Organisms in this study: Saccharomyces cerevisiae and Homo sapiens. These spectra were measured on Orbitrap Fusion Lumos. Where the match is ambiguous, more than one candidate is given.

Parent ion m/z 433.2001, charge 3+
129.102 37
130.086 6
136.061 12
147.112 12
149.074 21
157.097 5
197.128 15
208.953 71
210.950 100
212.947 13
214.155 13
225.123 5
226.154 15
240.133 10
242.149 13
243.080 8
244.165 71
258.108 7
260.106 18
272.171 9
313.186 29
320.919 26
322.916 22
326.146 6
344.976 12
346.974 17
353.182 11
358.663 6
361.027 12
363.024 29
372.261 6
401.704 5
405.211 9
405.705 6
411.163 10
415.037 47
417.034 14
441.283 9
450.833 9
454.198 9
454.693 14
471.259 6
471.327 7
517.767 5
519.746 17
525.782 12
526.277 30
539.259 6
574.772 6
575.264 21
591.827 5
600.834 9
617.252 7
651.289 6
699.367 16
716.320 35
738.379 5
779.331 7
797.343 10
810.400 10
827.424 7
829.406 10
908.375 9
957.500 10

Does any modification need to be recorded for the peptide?
Yes, this peptide has phosphorylation on S8.

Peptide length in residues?
Residues: 10.

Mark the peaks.
y2	244.165
y1-H2O	129.102
y3-H3PO4	313.186
y9-NH3^2+	575.264
b2	260.106
y8^2+	519.746
y6-H3PO4	699.367
y2-H2O	226.154
y7-NH3^2+	454.693
y1	147.112
y6	797.343
y3	411.163
y7-NH3	908.375
y7-H2O^2+	454.198
y4-H3PO4	441.283
b2-NH3	243.080
y7-H3PO4	827.424
y6-H2O	779.331
y4	539.259
y9-H2O^2+	574.772
y1-NH3	130.086
y3-H3PO4^2+	157.097

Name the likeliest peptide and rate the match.
MQIQEEKS[+79.9663]PK (prob. 0.99)

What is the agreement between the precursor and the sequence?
0.0 ppm, based on a calculated m/z of 433.2001.

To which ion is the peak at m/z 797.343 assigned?
m/z 797.343, ion y6, the last 6 residues (EEKSPK), charge 1+.

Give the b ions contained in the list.
b2.

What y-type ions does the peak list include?
y1, y2, y3, y4, y6 and y8.